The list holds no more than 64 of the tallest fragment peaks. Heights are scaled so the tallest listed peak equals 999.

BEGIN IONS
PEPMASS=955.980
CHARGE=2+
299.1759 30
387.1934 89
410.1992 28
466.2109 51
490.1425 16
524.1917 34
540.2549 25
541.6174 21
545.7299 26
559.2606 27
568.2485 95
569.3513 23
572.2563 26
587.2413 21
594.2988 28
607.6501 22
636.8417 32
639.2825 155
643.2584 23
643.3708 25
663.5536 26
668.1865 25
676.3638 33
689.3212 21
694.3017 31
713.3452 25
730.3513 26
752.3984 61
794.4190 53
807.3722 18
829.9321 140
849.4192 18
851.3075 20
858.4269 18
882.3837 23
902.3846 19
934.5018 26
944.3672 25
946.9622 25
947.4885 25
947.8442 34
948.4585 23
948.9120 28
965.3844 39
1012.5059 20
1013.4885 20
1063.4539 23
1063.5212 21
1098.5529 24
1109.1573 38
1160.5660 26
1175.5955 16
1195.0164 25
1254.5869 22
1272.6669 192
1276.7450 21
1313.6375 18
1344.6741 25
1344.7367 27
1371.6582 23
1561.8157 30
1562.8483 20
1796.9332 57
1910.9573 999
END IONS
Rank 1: DHPAFAPLYFPTELHR
Assignment confidence: 90%
Not ruled out: none
Mods: none
Elemental formula: C91H127N23O23
Theoretical neutral mass: 1909.9475 Da
Explained intensity: 25%
Cleavages seen: 8 of 15
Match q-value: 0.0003
Peak annotations:
752.3984 y6+
1175.5955 y9+ +LYF
1272.6669 y10+ +P
636.8417 y10++
1561.8157 y13+ +AFA
829.9321 y14++ +P
568.2485 b5+
639.2825 b6+ +A
849.4192 b8+ +PL
1012.5059 b9+ +Y
540.2549 a5+
946.9622 prec-H2O++

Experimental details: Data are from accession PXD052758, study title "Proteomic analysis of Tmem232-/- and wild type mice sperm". The analysed material came from Mus musculus. Proteins were cut into peptides with trypsin. MS used: timsTOF Pro. Charge deconvolution was applied to those fragments whose charge was readable.